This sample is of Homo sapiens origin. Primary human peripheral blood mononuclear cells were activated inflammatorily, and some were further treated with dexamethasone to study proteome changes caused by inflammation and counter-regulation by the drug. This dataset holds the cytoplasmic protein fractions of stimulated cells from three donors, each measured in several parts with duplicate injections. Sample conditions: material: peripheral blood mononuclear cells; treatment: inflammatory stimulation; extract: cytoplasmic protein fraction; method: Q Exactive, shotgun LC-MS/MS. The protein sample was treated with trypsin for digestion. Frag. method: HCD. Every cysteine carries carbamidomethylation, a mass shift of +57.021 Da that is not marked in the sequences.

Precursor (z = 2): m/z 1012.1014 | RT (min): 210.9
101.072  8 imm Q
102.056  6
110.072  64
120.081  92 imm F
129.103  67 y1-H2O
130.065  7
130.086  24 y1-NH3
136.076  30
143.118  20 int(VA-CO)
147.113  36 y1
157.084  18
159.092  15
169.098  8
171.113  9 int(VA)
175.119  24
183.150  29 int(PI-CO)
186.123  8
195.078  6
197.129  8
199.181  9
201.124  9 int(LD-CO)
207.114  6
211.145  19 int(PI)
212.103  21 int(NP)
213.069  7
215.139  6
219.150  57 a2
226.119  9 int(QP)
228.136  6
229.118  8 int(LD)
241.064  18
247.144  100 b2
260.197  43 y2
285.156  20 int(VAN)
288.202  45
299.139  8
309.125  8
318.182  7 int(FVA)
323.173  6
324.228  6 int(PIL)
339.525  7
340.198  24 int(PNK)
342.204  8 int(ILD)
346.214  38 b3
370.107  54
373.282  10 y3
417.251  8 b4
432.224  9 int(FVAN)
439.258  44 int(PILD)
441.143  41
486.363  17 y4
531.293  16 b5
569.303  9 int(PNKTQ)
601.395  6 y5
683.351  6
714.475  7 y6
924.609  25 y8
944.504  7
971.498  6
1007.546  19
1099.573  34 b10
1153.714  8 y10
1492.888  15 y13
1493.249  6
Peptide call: VFVANPNKTQPILDILLK (confidence 0.99)
Modified residues: none | Formula: C95H159N23O25 | Mass error: +0.2 ppm | Share of listed intensity explained: 65% | Bond coverage: 12 of 17 | From protein: Calcium-binding protein 39 (CAB39, Q9Y376) | Order not fixed by the main ion series: V1-F2, P6-K8, T9-Q10, P11-I12